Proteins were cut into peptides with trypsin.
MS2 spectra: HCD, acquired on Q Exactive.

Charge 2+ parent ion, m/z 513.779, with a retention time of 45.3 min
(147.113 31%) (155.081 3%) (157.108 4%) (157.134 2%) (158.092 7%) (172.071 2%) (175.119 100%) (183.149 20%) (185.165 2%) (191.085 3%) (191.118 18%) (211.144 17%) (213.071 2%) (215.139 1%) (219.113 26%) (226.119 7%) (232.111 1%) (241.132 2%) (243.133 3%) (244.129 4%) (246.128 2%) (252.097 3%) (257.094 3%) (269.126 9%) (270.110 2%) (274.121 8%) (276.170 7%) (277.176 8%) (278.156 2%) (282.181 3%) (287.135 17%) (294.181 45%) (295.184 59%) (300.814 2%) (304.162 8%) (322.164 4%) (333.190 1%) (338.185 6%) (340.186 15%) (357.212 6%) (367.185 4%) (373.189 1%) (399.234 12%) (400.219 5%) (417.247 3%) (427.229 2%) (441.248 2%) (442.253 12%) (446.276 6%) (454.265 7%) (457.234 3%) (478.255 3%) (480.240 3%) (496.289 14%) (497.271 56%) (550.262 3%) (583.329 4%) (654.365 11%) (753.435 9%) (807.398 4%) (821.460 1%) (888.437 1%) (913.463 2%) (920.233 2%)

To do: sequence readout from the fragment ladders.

The precursor is at m/z 513.779, its charge is 2+, and its neutral mass is 1025.543 Da.

The y ladder begins at 19.018 (water plus a proton) and is read from the C-terminus:
y1 175.119: +156.101 = R
y? 446.276: +271.157 = a gap (residues unknown)
y? 583.329: +137.053 = H
y? 654.365: +71.036 = A
y? 753.435: +99.070 = V
y? 913.463: +160.028 = C(+57.02)
Between the last y ion and the whole peptide (MH+): 113.09 = L/I

From the N-terminus, the b series, with one proton (1.007) as its origin:
b2 274.121: +273.114 = a gap that fits C(+57.02) + L/I, or S + W (order open)
b3 373.189: +99.068 = V

That gives LC[Carbamidomethyl]VAH(271.157 Da)R; these steps do not settle the rest. Any L could be I.

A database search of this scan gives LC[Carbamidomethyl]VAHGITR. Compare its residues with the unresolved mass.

- GIT: calculated 271.153, observed 271.157
Calculated mass 1025.544 Da; observed 1025.543 Da.

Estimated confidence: 99%
Fragment ions:
* 175.119 = y1+
* 654.365 = y6+
* 753.435 = y7+
* 274.121 = b2+
* 158.092 = y1-NH3+
* 446.276 = y4+
* 583.329 = y5+
* 157.108 = y1-H2O+
* 457.234 = y8++
* 913.463 = y8+
* 246.128 = a2+
* 373.189 = b3+